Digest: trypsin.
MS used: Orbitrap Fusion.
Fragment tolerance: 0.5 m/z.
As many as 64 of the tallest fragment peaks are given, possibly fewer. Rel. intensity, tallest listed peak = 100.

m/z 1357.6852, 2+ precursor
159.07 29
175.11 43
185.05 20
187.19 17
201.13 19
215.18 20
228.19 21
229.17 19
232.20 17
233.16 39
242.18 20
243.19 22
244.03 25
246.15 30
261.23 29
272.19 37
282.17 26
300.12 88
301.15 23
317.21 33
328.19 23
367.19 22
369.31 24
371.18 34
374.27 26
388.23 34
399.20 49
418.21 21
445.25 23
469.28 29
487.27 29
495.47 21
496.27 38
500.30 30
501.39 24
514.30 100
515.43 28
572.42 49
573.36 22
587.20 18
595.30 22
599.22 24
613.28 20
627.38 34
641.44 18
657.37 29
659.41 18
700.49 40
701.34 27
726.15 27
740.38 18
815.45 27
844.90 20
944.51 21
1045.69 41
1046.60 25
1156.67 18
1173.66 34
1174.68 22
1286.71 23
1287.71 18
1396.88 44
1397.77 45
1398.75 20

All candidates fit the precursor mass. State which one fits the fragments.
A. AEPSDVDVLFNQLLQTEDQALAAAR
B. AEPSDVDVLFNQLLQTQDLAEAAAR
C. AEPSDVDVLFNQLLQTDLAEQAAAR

Option A. Ion types: b and y; matched: 15 for A, 13 for B and 12 for C.

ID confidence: 99%
Fragment annotation: [(572.42, "y6"), (175.11, "y1"), (1045.69, "y10"), (700.49, "y7"), (388.23, "y4"), (1173.66, "y11"), (317.21, "y3"), (500.30, "b5"), (246.15, "y2"), (815.45, "y8"), (1046.60, "y10 M+1"), (599.22, "b6"), (501.39, "y5"), (1286.71, "y12"), (573.36, "y6 M+1"), (1174.68, "y11 M+1"), (367.19, "b4-H2O"), (228.19, "y2-H2O"), (944.51, "y9"), (201.13, "b2"), (1287.71, "y12 M+1"), (1156.67, "y11-NH3 or y21-H2O++")]